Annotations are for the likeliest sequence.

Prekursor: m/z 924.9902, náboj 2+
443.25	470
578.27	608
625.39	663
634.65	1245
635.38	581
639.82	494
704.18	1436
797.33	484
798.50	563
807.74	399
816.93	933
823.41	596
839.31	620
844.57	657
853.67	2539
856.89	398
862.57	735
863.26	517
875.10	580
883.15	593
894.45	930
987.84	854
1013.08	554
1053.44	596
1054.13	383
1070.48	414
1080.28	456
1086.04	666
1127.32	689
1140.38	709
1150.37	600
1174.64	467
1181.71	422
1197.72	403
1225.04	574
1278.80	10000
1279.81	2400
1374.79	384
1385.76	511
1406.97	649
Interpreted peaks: {"1278.80": "y11", "853.67": "y15^2+", "1279.81": "y11 M+1", "704.18": "y12^2+", "1406.97": "y12", "1385.76": "b12", "443.25": "b4", "1181.71": "y10"}
Best match: (fo)-DAVEKPQEFTIVAFVK (40%)
Precursor neutral mass: 1847.966 Da

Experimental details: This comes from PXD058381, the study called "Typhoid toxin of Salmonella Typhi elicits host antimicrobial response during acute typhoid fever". Species of origin: Homo sapiens. Sample conditions: material: blood plasma, immunodepleted of 14 abundant proteins. The proteins were cleaved with trypsin. Instrument: LTQ Orbitrap Elite (fragmentation by CID). Expect fragment mass errors of up to 0.5 m/z.